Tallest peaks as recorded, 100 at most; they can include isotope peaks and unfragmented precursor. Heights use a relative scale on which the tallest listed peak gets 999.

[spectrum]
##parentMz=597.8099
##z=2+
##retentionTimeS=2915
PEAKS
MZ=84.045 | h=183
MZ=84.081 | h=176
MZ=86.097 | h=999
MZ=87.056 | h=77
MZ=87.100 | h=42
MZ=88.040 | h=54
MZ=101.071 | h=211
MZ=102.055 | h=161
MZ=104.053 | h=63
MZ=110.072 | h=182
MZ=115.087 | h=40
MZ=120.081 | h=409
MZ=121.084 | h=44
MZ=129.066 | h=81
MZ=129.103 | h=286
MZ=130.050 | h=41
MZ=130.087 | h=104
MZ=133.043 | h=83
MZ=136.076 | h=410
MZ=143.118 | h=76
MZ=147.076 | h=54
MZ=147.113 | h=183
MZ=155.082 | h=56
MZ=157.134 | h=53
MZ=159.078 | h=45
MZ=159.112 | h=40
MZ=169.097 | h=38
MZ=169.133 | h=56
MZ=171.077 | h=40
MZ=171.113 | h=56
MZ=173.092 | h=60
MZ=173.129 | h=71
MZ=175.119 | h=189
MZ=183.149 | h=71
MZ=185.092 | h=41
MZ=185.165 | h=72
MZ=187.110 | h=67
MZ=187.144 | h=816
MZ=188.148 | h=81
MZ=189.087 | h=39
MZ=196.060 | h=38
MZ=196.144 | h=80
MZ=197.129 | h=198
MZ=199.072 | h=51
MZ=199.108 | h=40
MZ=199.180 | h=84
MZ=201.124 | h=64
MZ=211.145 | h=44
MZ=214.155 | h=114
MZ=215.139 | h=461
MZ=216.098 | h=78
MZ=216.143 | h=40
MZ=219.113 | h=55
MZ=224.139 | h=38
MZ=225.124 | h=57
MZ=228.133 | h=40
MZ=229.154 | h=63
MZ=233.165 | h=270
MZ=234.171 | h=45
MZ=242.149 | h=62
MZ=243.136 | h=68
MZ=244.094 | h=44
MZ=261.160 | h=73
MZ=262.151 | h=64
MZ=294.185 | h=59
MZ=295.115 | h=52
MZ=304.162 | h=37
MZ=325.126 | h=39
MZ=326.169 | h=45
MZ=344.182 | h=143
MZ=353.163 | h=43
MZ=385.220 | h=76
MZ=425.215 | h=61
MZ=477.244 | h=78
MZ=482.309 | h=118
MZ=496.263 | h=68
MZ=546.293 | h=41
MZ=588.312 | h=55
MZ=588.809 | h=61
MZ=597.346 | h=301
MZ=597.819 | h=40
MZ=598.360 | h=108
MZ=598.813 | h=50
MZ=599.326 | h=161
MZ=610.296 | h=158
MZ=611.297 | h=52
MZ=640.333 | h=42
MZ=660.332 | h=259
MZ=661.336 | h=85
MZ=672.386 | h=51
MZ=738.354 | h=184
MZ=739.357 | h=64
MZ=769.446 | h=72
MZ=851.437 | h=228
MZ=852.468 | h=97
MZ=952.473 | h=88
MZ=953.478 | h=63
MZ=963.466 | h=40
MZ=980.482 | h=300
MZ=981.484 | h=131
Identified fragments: 84.045: imm(E-18); 86.097: imm(L/I); 87.056: imm(N); 87.100: imm(L/I) isotope; 101.071: imm(Q); 102.055: imm(E); 136.076: imm(Y); 175.119: y1; 187.144: a2; 188.148: a2 isotope; 197.129: b2-18; 214.155: internal LQ-28; 215.139: b2; 216.143: b2 isotope; 225.124: internal LE-18; 242.149: internal LQ; 243.136: internal LE; 262.151: y2; 326.169: b3-18; 344.182: b3; 425.215: y3; 588.809: prec-18^2; 610.296: y5; 611.297: y5 isotope; 738.354: y6; 739.357: y6 isotope; 851.437: y7; 980.482: y8; 981.484: y8 isotope
Candidates, best first:
1. TLELQNAYSR (prob. 99%)
Modifications: none
Formula: C51H83N15O18
Theoretical neutral mass: 1193.6041 Da
Error: +1.0 ppm
Bond coverage: 7 of 9
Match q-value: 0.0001
Taxon: Giardia intestinalis
Observed mass: 1193.605 Da
Stretches of unproven order: T1-L2, N6-A7

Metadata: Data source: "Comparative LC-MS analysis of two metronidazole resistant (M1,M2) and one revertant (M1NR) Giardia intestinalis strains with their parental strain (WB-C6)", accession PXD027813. The sample originates from Giardia lamblia ATCC 50803. Sample details: material: trophozoite cells; medium: TYI-S-33; strain: WB-C6; genotype: parental, metronidazole sensitive. Peptides were produced with trypsin as the protease. Which instrument and fragmentation? Q Exactive Plus and HCD.